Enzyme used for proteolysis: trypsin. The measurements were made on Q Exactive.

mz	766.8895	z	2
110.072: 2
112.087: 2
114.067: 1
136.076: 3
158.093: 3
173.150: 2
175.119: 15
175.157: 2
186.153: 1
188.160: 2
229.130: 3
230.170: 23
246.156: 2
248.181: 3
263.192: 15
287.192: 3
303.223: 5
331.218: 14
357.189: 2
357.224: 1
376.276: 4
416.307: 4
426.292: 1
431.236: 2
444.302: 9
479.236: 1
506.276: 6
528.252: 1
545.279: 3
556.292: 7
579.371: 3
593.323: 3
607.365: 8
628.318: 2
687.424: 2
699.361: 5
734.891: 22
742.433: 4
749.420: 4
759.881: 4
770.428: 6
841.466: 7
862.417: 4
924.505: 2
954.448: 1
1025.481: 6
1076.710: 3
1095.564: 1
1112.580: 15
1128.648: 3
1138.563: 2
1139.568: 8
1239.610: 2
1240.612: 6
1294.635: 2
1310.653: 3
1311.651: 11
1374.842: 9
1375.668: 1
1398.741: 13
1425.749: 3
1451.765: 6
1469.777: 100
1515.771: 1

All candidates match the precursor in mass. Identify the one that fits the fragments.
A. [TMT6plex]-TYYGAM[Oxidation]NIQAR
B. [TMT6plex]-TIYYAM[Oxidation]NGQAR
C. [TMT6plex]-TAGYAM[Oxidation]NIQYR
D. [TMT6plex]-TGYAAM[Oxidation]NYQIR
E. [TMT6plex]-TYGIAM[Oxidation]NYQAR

[TMT6plex]-TIYYAM[Oxidation]NGQAR, listed as B. Compare the matched b and y ions: 3 for A, 9 for B, 3 for C, 3 for D and 3 for E.

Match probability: 99%
Assigned peaks: 112.087 = imm R-NH3; 136.076 = imm Y; 158.093 = y(1)-NH3; 175.119 = y(1); 229.130 = y(2)-NH3; 230.170 = intact tag; 246.156 = y(2); 303.223 = a(1); 331.218 = b(1); 357.189 = y(3)-NH3; 416.307 = a(2); 426.292 = b(2)-H2O; 431.236 = y(4); 444.302 = b(2); 528.252 = y(5)-NH3; 545.279 = y(5); 579.371 = a(3); 607.365 = b(3); 628.318 = y(6)-CH4SO; 734.891 = parent-CH4SO²⁺; 742.433 = a(4); 770.428 = b(4); 841.466 = b(5); 862.417 = y(8)-CH4SO; 924.505 = b(6)-CH4SO; 1025.481 = y(9)-CH4SO; 1095.564 = b(8)-CH4SO; 1138.563 = y(10)-CH4SO